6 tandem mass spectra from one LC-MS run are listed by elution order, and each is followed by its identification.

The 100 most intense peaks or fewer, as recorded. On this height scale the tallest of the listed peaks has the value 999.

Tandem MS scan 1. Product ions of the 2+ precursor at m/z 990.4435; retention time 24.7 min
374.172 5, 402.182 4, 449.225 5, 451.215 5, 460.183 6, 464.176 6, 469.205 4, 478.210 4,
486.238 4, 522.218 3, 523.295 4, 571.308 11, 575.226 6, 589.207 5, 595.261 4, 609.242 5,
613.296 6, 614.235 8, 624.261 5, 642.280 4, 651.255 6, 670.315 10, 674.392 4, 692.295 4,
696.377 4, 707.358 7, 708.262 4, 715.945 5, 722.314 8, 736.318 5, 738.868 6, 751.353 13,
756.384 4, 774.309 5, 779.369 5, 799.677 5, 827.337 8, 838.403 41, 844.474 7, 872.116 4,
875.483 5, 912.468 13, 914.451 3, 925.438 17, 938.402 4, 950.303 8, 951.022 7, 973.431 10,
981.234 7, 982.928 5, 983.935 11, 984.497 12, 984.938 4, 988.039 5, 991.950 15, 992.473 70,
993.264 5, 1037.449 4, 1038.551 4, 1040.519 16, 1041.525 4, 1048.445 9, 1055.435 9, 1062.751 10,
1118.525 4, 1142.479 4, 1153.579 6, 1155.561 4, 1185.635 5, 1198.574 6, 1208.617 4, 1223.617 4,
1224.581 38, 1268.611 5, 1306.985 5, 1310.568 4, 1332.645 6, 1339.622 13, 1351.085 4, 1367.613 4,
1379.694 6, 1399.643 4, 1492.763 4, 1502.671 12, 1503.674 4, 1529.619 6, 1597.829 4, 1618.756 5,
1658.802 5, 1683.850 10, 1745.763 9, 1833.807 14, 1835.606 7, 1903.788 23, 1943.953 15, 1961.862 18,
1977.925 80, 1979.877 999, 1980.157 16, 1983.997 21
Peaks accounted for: y5+ = 613.30 | y6+ +G = 670.32 | y8+ +PA = 838.40 | y9+ +S = 925.44 | y12+ +ADL = 1224.58 | y13+ +D = 1339.62 | y14+ +Y = 1502.67 | y16+ +GW = 1745.76 | b4+ = 478.21 | b7+ +YDA = 827.34 | b9+ +DL = 1055.44 | b10+ +S = 1142.48 | b12+ +PA = 1310.57 | b9-H2O+ = 1037.45 | precursor+ = 1979.88 | y14+ iso1 = 1503.67
Best match: FSGWYDADLSPAGHEEAK, probability 0.90
Calculated mass: 1978.8697 Da
Precursor neutral mass: 1978.872 Da
Order not fixed by the main ion series: F1-S2, G3-W4, D8-L9, P11-A12, H14-K18

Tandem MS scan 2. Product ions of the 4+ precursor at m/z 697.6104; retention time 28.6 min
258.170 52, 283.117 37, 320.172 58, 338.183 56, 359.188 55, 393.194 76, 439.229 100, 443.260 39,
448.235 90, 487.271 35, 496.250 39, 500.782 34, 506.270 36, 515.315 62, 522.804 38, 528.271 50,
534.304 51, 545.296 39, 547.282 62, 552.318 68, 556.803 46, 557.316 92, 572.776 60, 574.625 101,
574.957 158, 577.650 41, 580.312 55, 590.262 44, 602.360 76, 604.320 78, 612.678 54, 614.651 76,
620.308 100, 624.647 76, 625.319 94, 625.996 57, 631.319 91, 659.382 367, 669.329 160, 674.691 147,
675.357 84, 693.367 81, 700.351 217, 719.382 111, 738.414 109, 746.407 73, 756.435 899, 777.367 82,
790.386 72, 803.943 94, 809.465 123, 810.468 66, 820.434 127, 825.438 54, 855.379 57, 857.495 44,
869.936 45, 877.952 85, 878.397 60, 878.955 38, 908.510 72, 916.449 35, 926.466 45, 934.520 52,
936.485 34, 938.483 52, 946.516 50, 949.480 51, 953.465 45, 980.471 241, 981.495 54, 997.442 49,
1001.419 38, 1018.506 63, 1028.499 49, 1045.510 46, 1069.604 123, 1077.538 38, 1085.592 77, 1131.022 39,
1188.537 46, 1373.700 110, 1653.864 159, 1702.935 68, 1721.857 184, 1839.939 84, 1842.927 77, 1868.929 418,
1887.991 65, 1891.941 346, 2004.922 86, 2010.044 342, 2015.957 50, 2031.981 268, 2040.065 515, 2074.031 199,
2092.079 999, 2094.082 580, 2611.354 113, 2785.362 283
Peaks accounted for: y4++ = 258.17 | y5+ +S = 602.36 | y6+ +G = 659.38 | y7+ +P = 756.44 | b15+ = 1721.86 | b15+++ = 574.63 | b16+ +F = 1868.93 | b17+ +Y = 2031.98 | y7-H2O+ = 738.41 | b16-NH3++ = 926.47 | int. HVT-H2O = 320.17 | int. HVT = 338.18 | b15+++ iso1 = 574.96
Best match: GPLQHHNLLVC[+57.0215]HVTDFYPGSIQVR, probability 0.90
Calculated mass: 2786.4075 Da
Precursor neutral mass: 2786.412 Da
Order not fixed by the main ion series: G1-D15, I21-R24

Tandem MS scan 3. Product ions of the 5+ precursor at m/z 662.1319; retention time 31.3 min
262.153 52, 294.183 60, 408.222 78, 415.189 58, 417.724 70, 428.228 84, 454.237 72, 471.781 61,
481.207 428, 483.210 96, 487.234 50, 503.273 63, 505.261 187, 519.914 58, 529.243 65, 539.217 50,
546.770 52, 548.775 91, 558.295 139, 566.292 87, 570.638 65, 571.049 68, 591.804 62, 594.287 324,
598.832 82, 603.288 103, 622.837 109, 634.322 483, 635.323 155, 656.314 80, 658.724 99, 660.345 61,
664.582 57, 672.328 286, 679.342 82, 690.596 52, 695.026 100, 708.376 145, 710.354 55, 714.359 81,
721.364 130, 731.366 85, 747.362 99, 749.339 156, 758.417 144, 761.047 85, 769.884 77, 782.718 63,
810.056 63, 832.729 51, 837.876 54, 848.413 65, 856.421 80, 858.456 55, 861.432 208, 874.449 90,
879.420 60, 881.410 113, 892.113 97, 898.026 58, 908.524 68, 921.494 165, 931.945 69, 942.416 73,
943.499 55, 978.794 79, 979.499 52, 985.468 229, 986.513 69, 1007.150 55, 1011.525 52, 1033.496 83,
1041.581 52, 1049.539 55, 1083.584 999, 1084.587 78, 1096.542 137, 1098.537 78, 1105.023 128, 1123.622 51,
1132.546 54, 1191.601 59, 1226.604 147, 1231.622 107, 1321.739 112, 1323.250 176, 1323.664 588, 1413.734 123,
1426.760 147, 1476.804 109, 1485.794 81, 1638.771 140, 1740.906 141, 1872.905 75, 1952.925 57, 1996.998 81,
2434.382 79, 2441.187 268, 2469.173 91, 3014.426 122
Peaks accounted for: y2+ +FK = 294.18 | y3+ +N = 408.22 | y5+ +PE = 634.32 | y6+ +D = 749.34 | y7+ +V = 848.41 | y8+ +H = 985.47 | y13+ = 1638.77 | y24++ = 1413.73 | b4+ = 481.21 | b5+ +L = 594.29 | b10+ = 1098.54 | b11+ +Q = 1226.60 | b13+ +LS = 1426.76 | b19++ = 1105.02 | y11-H2O+ = 1323.66 | y15-H2O++ = 931.95 | b9-H2O++ = 505.26 | b14-NH3++ = 769.88 | b19-NH3++ = 1096.54 | b21-H2O+ = 2441.19 | a5+ = 566.29 | precursor-NH3^5 = 658.72 | y5+ iso1 = 635.32
Best match: HLDDLKGTFAQLSELHC[+57.0215]DKLHVDPENFK, probability 0.90
Calculated mass: 3305.6139 Da
Precursor neutral mass: 3305.623 Da
Order not fixed by the main ion series: H1-D4, K6-A10, L12-S13, E14-L15, H16-K19, P24-E25, F27-K28

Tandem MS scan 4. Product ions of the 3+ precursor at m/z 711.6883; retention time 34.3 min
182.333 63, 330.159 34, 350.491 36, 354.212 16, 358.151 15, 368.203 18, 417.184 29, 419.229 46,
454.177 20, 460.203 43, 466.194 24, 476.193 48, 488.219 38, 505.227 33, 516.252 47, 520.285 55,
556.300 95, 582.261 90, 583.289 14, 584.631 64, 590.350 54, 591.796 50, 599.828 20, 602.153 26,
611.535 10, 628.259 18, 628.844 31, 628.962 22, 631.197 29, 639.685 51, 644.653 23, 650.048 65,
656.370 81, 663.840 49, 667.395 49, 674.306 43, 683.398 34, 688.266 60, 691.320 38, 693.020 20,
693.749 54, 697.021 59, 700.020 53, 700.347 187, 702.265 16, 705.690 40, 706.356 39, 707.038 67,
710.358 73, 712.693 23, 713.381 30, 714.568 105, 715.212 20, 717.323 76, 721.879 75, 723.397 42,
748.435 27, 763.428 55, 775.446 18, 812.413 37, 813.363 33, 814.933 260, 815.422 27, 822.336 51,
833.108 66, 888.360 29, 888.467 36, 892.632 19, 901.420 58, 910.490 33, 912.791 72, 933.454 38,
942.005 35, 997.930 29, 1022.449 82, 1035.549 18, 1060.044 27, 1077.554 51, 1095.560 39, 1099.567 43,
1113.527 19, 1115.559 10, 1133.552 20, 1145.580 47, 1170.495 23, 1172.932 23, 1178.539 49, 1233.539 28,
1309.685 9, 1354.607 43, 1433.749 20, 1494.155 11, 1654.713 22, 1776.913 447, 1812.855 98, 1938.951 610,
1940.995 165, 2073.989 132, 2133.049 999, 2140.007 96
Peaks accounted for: y6+ = 683.40 | y10++ = 556.30 | y11++ +S = 599.83 | y12++ +L = 656.37 | y13++ +M = 721.88 | y14++ +W = 814.93 | y15++ +F = 888.47 | y16+ +Y = 1938.95 | b3+ +GHY = 358.15 | b4+ +F = 505.23 | b6+ +WM = 822.34 | b8+ +LS = 1022.45 | y7-NH3+ = 763.43 | y13-NH3++ = 713.38 | a3+ = 330.16 | precursor-H2O+++ = 705.69 | precursor+ = 2133.05 | int. YFWM = 628.26
Best match: GHYFWMLSPFSPPSPARR, probability 0.90
Calculated mass: 2132.0414 Da
Precursor neutral mass: 2132.043 Da
Order not fixed by the main ion series: G1-H2, P9-P12, P13-R18

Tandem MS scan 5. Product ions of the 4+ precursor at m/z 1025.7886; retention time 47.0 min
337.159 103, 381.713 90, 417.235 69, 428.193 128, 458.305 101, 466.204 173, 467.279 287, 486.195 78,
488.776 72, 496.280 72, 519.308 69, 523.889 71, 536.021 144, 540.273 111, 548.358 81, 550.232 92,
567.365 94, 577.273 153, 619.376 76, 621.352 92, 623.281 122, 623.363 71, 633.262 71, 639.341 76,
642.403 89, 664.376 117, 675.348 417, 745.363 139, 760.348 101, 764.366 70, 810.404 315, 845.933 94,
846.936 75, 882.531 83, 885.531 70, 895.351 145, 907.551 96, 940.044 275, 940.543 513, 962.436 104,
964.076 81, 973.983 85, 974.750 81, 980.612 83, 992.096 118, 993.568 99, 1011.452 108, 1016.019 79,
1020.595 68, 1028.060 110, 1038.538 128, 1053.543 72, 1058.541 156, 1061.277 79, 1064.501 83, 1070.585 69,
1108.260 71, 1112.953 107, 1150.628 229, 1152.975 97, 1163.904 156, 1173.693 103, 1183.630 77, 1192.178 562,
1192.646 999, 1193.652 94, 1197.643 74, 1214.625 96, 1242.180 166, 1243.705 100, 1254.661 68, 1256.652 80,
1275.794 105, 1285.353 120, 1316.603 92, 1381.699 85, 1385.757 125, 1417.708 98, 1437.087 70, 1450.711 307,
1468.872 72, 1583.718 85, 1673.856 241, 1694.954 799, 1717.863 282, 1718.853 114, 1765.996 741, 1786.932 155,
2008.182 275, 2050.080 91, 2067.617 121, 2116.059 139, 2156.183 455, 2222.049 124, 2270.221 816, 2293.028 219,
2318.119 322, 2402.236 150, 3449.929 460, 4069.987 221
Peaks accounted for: y6+ = 675.35 | y12+ = 1385.76 | y15+ +PIV = 1694.95 | y16+ +A = 1766.00 | y17++ +L = 940.04 | y20+ +DFE = 2270.22 | y21++ +I = 1192.18 | y30+++ = 1112.95 | y31+ +L = 3449.93 | y31+++ = 1150.63 | b6+ = 764.37 | b12+ = 1450.71 | b15+ +PAV = 1717.86 | b19+ = 2222.05 | y21-NH3++ = 1183.63 | b5-H2O+ = 633.26 | b8-H2O+ = 962.44 | b20-NH3+ = 2318.12 | int. PC[+57.0215]AV = 428.19 | int. PAVID = 496.28 | int. FSEW = 550.23 | y17++ iso1 = 940.54 | b15+ iso1 = 1718.85
Best match: TFSEWLESVKENPAVIDFELAPIVDLVRNIPC[+57.0215]AVTK, probability 0.90
Calculated mass: 4099.1340 Da
Precursor neutral mass: 4099.125 Da
Order not fixed by the main ion series: T1-W5, E7-N12, P13-V15, D17-E19, P22-V24, D25-I30, P31-K36

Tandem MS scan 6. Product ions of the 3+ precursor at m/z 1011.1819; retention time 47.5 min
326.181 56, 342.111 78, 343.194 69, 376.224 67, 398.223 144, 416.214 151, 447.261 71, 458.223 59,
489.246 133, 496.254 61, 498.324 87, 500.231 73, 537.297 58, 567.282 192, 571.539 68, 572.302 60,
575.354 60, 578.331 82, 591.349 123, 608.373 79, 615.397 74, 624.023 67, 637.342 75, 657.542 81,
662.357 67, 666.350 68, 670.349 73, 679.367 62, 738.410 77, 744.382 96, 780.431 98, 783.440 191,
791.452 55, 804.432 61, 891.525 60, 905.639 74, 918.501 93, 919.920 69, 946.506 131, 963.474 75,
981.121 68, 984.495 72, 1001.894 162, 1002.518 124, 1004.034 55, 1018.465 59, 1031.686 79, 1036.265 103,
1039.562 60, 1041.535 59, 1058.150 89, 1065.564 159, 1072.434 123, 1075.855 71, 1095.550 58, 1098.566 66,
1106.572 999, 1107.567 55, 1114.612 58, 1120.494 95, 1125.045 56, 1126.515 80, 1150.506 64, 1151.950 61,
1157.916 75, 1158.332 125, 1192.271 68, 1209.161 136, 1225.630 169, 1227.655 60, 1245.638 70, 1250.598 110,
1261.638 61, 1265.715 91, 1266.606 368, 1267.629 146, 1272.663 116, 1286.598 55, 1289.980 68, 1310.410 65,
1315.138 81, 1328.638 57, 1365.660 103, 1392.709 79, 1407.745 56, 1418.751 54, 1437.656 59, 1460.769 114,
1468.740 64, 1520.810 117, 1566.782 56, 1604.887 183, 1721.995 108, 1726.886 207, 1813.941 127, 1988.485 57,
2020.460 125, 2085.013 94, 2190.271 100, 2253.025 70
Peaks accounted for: y5+ = 567.28 | y6+ +V = 666.35 | y10+ = 1106.57 | y11+ +C[+57.0215] = 1266.61 | y12+ +V = 1365.66 | y19++ = 1125.05 | y22++ +LFF = 1328.64 | b3+ +YLV = 376.22 | b6+ +LFF = 783.44 | b7+ +Y = 946.51 | b11+ = 1418.75 | y9-H2O++ = 496.25 | y10+ iso1 = 1107.57
Best match: YLVLFFYPLDFTFVC[+57.0215]PTEIVAFSDK, probability 0.90
Calculated mass: 3030.5129 Da
Precursor neutral mass: 3030.524 Da
Order not fixed by the main ion series: Y1-V3, L4-F6, P8-F11, T12-F13, P16-I19, A21-K25

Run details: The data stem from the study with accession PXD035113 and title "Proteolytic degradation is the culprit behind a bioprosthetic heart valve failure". The sample is from Homo sapiens. Digestion enzyme: trypsin. Spectrometer: maXis.